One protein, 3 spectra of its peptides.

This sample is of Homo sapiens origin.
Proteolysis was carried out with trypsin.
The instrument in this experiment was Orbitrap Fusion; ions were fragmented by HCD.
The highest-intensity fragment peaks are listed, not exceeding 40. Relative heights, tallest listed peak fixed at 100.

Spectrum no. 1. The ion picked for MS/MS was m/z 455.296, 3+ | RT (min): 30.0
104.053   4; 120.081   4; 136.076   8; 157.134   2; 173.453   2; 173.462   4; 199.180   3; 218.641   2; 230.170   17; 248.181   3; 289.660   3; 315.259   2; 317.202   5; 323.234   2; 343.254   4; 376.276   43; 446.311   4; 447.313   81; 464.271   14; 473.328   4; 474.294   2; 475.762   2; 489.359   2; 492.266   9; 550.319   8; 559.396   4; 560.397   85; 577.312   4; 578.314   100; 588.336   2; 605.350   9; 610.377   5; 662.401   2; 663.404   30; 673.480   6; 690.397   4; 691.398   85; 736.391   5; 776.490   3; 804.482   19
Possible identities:
  [TMT6plex]-SFNLIIAK[TMT6plex]	near certain
Annotation: [(120.081, "F immonium"), (230.170, "tag ion"), (317.202, "b1"), (376.276, "y1"), (447.313, "y2"), (464.271, "b2"), (550.319, "a3"), (560.397, "y3"), (578.314, "b3"), (663.404, "a4"), (673.480, "y4"), (691.398, "b4"), (776.490, "a5"), (804.482, "b5")]

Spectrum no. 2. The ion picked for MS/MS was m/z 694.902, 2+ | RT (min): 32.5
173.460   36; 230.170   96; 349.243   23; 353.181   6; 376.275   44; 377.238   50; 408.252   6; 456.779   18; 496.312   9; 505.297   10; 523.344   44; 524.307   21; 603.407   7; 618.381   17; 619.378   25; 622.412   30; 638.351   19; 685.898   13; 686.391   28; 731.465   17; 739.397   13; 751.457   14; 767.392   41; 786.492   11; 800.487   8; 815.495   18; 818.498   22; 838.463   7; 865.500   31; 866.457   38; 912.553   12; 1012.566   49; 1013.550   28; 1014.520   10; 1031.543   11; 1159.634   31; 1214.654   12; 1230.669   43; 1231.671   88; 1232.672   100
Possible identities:
  [TMT6plex]-FFNEVFK[TMT6plex]	near certain
Annotation: [(230.170, "tag ion"), (349.243, "a1"), (376.275, "y1"), (377.238, "b1"), (496.312, "a2"), (523.344, "y2"), (524.307, "b2"), (622.412, "y3"), (638.351, "b3"), (685.898, "prec-H2O++"), (686.391, "prec-NH3++"), (739.397, "a4"), (751.457, "y4"), (767.392, "b4"), (838.463, "a5"), (865.500, "y5"), (866.457, "b5"), (1012.566, "y6")]
Probable co-eluting peptide: [TMT6plex]-QFLISPPASPPVGWK[TMT6plex] (3+), giving b2 505.297, b3 618.381, y3 619.378, b4 731.465, y5 815.495, b5 818.498, y6 912.553

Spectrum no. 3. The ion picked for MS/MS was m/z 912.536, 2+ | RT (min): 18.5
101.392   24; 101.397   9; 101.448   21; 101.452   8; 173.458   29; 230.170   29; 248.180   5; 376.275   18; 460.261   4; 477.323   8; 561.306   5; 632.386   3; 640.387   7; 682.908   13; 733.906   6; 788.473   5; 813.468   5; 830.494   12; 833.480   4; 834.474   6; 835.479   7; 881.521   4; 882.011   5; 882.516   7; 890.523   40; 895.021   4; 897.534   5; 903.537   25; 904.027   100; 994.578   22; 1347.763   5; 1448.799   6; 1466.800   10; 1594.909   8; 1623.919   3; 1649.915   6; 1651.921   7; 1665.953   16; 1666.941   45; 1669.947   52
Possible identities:
  [TMT6plex]-TETIRPASVYTK[TMT6plex]	near certain
Annotation: [(230.170, "tag ion"), (376.275, "y1"), (460.261, "b2"), (477.323, "y2"), (561.306, "b3"), (632.386, "y9++"), (640.387, "y3"), (682.908, "y10++"), (813.468, "b5-NH3"), (830.494, "b5"), (903.537, "prec-H2O++"), (904.027, "prec-NH3++"), (994.578, "y7"), (1448.799, "b11")]

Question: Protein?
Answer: Carnitine O-palmitoyltransferase 2, mitochondrial (CPT2, P23786).

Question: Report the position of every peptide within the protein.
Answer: SFNLIIAK (355-362), FFNEVFK (383-389), TETIRPASVYTK (499-510).

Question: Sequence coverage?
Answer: 4% of the sequence (27 out of 658 residues).